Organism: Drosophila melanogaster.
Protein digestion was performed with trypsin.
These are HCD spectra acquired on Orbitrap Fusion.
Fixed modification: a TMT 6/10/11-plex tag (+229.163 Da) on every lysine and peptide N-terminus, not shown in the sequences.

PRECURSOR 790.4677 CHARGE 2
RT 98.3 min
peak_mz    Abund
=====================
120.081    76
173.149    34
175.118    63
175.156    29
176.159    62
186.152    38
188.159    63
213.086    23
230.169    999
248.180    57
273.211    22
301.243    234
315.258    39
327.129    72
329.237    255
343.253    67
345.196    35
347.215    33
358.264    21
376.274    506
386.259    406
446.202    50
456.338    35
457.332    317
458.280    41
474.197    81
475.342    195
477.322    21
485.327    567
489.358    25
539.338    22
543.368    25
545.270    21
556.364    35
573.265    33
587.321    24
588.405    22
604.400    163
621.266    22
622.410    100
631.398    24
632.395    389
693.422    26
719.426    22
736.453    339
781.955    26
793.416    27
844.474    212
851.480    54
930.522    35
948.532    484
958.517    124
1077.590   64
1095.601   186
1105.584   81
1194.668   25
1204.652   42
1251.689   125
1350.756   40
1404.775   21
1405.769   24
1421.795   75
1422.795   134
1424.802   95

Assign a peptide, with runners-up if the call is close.
VGVFPDNFVK (confidence 99%)

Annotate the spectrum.
376.274 -> y1 | 475.342 -> y2 | 622.410 -> y3 | 736.453 -> y4 | 851.480 -> y5 | 948.532 -> y6 | 1095.601 -> y7 | 1194.668 -> y8 | 1251.689 -> y9 | 329.237 -> b1 | 386.259 -> b2 | 485.327 -> b3 | 632.395 -> b4 | 844.474 -> b6 | 958.517 -> b7 | 1105.584 -> b8 | 1204.652 -> b9 | 604.400 -> y3-H2O | 719.426 -> y4-NH3 | 930.522 -> y6-H2O | 1077.590 -> y7-H2O | 301.243 -> a1 | 358.264 -> a2 | 457.332 -> a3 | 781.955 -> prec-NH3(2+) | 213.086 -> internal PD | 327.129 -> internal PDN | 474.197 -> internal FPDN | 573.265 -> internal PDNFV | 120.081 -> immonium F | 230.169 -> tag ion

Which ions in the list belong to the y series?
y1, y2, y3, y4, y5, y6, y7, y8 and y9.

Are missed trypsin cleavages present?
Count: 0.

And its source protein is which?
CIN85 and CD2AP related, isoform J (cindr, A0A0B4KI34), residues 301 to 310.